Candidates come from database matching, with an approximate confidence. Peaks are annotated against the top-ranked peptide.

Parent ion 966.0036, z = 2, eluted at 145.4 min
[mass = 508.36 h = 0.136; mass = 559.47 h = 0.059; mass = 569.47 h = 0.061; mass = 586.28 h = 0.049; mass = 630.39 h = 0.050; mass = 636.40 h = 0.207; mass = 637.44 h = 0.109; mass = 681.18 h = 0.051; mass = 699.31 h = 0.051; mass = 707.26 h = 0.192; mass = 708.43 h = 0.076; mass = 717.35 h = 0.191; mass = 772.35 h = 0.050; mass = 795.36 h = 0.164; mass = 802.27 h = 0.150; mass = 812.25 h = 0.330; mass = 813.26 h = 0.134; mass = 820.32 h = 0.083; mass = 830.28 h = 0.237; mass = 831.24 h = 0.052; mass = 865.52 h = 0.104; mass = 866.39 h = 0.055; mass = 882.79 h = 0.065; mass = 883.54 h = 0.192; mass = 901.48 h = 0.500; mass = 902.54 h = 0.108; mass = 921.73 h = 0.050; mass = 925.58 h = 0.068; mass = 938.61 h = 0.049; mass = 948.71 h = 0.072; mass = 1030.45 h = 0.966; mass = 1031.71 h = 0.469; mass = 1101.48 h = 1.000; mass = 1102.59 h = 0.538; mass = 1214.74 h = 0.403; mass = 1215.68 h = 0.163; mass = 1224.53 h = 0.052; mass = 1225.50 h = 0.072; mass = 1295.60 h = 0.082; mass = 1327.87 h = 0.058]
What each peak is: y4+ = 508.36, y6+ = 636.40, y7+ = 707.26, y8+ = 820.32, y10+ = 1030.45, y11+ = 1101.48, y12+ = 1214.74, y13+ = 1327.87, b8+ = 717.35, b9+ = 830.28, b10+ = 901.48, b13+ = 1224.53, b14+ = 1295.60, b7-H2O+ = 586.28, b8-H2O+ = 699.31, b9-H2O+ = 812.25, b10-H2O+ = 883.54, a9+ or y8-H2O+ = 802.27, y6+ iso1 = 637.44, y7+ iso1 = 708.43, b9-H2O+ iso1 = 813.26, b9+ iso1 = 831.24, b10+ iso1 = 902.54, y11+ iso1 = 1102.59, y12+ iso1 = 1215.68
First choice: GGEADSSLIAPLLAGAFADR (90%)
Modified residues: none; Elemental formula: C84H135N23O29; Calculated monoisotopic mass: 1929.9796 Da; Precursor error: +6.8 ppm; Share of listed intensity explained: 81%; Bond coverage: 8 of 19; Source protein: ATP-dependent RNA helicase HrpB (hrpB, P37024); Organism: Escherichia coli

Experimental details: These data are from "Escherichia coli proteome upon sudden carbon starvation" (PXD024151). This one is from Escherichia coli. Conditions of this sample: material: cells. Proteolysis: trypsin. The instrument in this experiment was LTQ Orbitrap Elite; ions were fragmented by CID. Fragment masses are of low resolution, good to about 0.5 m/z.